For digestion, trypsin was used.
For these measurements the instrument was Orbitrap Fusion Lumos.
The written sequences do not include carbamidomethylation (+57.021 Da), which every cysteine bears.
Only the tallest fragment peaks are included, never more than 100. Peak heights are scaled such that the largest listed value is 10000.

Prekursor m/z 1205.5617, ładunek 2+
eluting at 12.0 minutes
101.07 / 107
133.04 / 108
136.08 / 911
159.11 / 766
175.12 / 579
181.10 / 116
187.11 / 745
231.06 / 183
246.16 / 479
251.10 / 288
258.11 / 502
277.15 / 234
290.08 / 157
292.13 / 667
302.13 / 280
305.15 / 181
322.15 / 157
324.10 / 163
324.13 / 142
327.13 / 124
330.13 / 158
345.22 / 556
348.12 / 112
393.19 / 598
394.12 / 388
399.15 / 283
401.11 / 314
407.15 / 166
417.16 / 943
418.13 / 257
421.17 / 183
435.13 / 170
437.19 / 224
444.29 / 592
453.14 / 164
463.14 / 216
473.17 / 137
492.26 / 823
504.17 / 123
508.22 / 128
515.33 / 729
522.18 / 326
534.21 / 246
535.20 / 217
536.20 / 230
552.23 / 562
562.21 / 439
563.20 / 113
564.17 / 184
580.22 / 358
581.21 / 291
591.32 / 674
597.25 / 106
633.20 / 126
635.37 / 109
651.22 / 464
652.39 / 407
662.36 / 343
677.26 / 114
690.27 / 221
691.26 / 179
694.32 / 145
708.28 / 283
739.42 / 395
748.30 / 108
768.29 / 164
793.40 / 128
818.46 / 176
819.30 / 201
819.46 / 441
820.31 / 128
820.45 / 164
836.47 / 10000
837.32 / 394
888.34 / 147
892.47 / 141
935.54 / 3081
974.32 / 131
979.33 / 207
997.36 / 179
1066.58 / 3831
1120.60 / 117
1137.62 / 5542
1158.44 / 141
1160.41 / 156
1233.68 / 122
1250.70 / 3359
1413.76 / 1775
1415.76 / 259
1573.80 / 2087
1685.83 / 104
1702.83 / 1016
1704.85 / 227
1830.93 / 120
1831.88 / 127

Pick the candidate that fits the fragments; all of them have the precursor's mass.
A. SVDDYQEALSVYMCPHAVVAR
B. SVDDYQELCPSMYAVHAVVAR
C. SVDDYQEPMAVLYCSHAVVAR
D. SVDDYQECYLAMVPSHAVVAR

SVDDYQECYLAMVPSHAVVAR, choice D. The number of matched b and y ions is 15 for A, 15 for B, 16 for C and 23 for D.

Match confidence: almost certain
Matched peaks:
y(1) 175.12
y(2) 246.16
y(3) 345.22
y(4) 444.29
y(5) 515.33
y(6) 652.39
y(7) 739.42
y(8) 836.47
y(9) 935.54
y(10) 1066.58
y(11) 1137.62
y(12) 1250.70
y(13) 1413.76
y(14) 1573.80
y(15) 1702.83
b(2) 187.11
b(3) 302.13
b(4) 417.16
b(5) 580.22
b(6) 708.28
b(7) 837.32
b(8) 997.36
b(9) 1160.41
y(6)-NH3 635.37
y(8)-H2O 818.46
y(12)-NH3 1233.68
b(4)-H2O 399.15
b(5)-H2O 562.21
b(6)-H2O 690.27
b(6)-NH3 691.26
a(2) 159.11
a(5) 552.23
int DD 231.06
int QE 258.11
int YL 277.15
int EC 290.08
int YQ 292.13
int PSH 322.15
int CY 324.10
int VDD 330.13
int PSHA 393.19
int DDY 394.12
int DYQ 407.15
int YQE 421.17
int ECY-H2O 435.13
int CYL 437.19
int ECY 453.14
int PSHAV 492.26
int DDYQ 522.18
int DYQE 536.20
int PSHAVV 591.32
immonium Q 101.07
immonium C(cam) 133.04
immonium Y 136.08